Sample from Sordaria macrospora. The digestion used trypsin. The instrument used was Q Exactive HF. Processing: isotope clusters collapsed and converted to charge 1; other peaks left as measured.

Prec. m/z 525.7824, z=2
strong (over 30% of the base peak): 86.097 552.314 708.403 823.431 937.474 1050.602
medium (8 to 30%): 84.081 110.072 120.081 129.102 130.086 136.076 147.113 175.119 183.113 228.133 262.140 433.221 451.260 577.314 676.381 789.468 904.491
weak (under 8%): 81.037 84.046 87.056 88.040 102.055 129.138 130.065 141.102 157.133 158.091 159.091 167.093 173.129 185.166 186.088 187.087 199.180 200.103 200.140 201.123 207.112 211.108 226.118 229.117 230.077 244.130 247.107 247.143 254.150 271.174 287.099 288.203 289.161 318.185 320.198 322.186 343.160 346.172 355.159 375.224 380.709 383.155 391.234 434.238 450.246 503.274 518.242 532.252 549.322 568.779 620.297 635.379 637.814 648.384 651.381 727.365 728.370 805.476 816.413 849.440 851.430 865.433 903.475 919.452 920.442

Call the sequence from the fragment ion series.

Since the precursor at m/z 525.7824 has charge 2+, its neutral mass is 1049.550 Da.

y ions, from the C-terminus, starting at water plus a proton (19.018):
y1 175.119: +156.101 = R
y2 288.203: +113.084 = L/I
y4 552.314: +264.111 = tentatively T + Y, order unknown
y5 651.381: +99.067 = V
y6 708.403: +57.022 = G
y7 823.431: +115.028 = D
y8 937.474: +114.043 = N
From the final y ion to the full peptide (MH+): 113.08 = L/I

b series from the N-terminal end, starting value H+ (1.007):
b2 228.133: +227.126 = tentatively A + R, or L/I + N, or Q + V, order unknown
b3 343.160: +115.027 = D

Reading, N- to C-terminus: LNDGV[264.111 Da]LR (unresolved stretches are given as masses). Leu and Ile weigh the same, so both are written L.

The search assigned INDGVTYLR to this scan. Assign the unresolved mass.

TY weighs 264.111, for the gap of 264.111.
The peptide's calculated mass is 1049.551 Da.

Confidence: 99%
Interpreted peaks: y1 = 175.119, y2 = 288.203, y4 = 552.314, y5 = 651.381, y6 = 708.403, y7 = 823.431, y8 = 937.474, b2 = 228.133, b3 = 343.160, y1-NH3 = 158.091, y2-NH3 = 271.174, y3-NH3 = 434.238, y8-NH3 = 920.442, b2-NH3 = 211.108, b4-NH3 = 383.155, a2 = 200.140, internal-VT-CO = 173.129, internal-VT-H2O = 183.113, internal-VT = 201.123, internal-ND = 230.077, internal-NDG = 287.099, Imm-L/I = 86.097, Imm-N = 87.056, Imm-D = 88.040, Imm-Y = 136.076